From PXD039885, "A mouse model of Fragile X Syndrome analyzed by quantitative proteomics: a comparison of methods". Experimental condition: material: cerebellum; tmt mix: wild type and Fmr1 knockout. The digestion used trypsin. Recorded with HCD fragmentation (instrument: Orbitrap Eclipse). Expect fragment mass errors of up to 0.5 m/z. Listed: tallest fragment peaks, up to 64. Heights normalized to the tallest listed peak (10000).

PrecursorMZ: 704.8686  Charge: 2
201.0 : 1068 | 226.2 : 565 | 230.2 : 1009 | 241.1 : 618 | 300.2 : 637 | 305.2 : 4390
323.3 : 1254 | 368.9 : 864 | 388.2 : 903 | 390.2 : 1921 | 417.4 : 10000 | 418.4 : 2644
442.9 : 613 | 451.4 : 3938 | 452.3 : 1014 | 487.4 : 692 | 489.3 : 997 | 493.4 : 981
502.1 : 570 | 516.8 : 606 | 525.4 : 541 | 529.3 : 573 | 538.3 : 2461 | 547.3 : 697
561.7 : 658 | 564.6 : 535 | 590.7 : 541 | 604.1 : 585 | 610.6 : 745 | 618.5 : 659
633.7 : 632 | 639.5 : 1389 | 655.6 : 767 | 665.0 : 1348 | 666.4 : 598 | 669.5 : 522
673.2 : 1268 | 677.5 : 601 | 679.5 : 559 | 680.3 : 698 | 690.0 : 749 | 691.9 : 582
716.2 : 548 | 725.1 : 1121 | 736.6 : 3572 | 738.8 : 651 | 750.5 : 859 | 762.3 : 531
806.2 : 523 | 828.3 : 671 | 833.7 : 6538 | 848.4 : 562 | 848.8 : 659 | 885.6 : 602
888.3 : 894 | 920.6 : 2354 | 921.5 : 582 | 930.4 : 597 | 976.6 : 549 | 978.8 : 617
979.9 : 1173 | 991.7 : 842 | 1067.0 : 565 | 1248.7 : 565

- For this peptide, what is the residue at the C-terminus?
  Lysine, symbol K.

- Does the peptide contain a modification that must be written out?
  Yes, it has acetylation on the N-terminus, oxidation on M1 and a TMTpro tag on K10.

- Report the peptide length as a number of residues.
  Number of residues: 10.

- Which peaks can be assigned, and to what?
  451.4  y1
538.3  y2
639.5  y3
736.6  y4
833.7  y5
417.4  y5++
920.6  y6
991.7  y7
610.6  y9++
305.2  b2
489.3  b4
390.2  a3
452.3  y1 isotope
921.5  y6 isotope

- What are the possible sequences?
  (+42.01)-M(+15.99)DIASPPTSK(+304.21)
Confidence in the match: 0.99